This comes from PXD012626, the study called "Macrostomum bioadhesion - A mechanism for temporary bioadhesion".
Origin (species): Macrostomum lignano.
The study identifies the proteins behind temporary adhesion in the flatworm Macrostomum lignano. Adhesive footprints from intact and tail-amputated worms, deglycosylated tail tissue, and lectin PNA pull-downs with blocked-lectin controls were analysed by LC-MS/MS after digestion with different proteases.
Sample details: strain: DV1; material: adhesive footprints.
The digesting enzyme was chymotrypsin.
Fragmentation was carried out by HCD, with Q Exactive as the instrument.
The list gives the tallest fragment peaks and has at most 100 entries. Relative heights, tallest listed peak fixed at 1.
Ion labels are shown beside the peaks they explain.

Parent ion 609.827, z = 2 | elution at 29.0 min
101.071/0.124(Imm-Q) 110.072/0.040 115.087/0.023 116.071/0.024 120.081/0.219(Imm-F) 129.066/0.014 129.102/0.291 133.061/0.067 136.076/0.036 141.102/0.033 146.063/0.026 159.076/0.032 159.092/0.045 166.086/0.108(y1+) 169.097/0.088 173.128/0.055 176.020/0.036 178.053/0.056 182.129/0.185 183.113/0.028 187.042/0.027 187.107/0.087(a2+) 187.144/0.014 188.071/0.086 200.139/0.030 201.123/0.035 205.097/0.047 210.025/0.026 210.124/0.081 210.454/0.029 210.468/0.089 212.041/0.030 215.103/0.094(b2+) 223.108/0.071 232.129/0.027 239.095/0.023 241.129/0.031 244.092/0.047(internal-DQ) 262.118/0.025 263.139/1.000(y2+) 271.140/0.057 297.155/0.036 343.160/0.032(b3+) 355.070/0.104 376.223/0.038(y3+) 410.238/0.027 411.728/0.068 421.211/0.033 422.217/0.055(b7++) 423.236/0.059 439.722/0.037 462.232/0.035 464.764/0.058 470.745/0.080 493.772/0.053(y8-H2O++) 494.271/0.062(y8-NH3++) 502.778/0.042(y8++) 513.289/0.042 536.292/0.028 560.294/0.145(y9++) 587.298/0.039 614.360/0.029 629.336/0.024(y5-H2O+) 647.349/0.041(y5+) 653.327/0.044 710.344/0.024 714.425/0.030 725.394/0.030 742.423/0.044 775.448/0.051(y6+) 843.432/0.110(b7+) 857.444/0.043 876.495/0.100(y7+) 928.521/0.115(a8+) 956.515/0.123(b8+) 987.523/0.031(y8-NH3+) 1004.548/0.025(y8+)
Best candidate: VDQTKRDLPF (prob. 0.99)
PTMs: none
Molecular formula: C54H87N15O17
Calculated monoisotopic mass: 1217.6404 Da
Explained intensity: 50%
Bond coverage: 8 of 9
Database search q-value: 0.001